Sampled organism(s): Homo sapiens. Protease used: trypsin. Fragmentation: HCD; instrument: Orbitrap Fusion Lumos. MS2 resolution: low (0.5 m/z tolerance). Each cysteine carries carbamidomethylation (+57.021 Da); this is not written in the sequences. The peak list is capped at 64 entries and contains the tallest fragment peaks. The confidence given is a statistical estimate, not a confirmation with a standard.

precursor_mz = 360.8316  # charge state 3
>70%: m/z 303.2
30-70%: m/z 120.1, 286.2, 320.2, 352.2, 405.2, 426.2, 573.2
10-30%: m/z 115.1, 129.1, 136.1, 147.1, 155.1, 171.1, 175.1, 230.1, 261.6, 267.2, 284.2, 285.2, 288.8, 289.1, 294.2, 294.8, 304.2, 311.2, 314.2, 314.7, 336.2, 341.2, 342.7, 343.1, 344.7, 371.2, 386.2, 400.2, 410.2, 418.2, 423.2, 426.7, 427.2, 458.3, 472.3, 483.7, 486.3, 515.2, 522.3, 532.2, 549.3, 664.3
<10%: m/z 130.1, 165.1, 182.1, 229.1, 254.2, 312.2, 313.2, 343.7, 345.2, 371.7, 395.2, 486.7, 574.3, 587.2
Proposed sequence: NDYRNDQR, confident
Chemical formula: C42H65N17O17
Calculated monoisotopic mass: 1079.4744 Da
Precursor mass error: -1.4 ppm
Explained intensity: 23%
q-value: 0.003
Precursor neutral mass: 1079.473 Da
Matched peaks: y1+ 175.1, y2+ 303.2, y3+ 418.2, y4+ 532.2, y5++ 344.7, y6++ 426.2, y7++ 483.7, b2+ 230.1, b4+ 549.3, immonium Y 136.1